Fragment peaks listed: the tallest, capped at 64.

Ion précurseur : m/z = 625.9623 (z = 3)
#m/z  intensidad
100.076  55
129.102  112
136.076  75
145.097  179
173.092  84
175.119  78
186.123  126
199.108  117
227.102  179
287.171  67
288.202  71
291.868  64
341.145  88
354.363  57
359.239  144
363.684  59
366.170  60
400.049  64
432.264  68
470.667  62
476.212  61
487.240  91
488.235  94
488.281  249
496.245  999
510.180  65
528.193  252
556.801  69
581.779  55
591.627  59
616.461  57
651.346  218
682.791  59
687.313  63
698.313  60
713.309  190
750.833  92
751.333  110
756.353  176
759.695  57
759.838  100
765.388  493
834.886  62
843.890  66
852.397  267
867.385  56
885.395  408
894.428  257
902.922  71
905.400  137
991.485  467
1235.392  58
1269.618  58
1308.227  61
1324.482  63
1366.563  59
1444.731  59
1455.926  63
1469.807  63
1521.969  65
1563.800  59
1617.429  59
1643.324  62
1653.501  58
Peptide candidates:
* ATGKPGDEEPENYEALR	99%
PTMs: none | Calculated mass: 1874.8646 Da | Backbone bonds with an ion: 12 of 16 | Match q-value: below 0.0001 | Protein match: NAD(P)-binding domain-containing protein (CHLRE_13g578650v5, A0A2K3D072) | Species: Chlamydomonas reinhardtii | Precursor neutral mass: 1874.865 Da | Residues whose order the peaks leave open: G3-K4, P5-E8
What each peak is: 175.119 is y1, 288.202 is y2, 359.239 is y3, 488.281 is y4, 651.346 is y5, 765.388 is y6, 894.428 is y7, 991.485 is y8, 496.245 is y8++, 759.838 is y13++, 852.397 is y15++, 902.922 is y16++, 173.092 is b2, 756.353 is b8, 885.395 is b9, 487.240 is y8-H2O++, 750.833 is y13-H2O++, 843.890 is y15-NH3++, 867.385 is b9-H2O, 145.097 is a2, 186.123 is internal-GK, 199.108 is internal-EP-CO, 227.102 is internal-EP, 287.171 is internal-TGK, 341.145 is internal-PEN, 528.193 is internal-PGDEE, 136.076 is imm Y, 751.333 is y13-H2O++ iso1

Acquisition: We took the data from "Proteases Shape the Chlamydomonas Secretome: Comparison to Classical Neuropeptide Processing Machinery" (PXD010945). Origin (species): Chlamydomonas reinhardtii. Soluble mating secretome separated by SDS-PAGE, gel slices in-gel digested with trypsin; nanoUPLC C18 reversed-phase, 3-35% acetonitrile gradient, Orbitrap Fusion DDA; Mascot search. The sample: material: soluble secretome of mating gametes; extract: SDS-PAGE gel slice, tryptic digest. For digestion, trypsin was used. Data were collected on Orbitrap Fusion.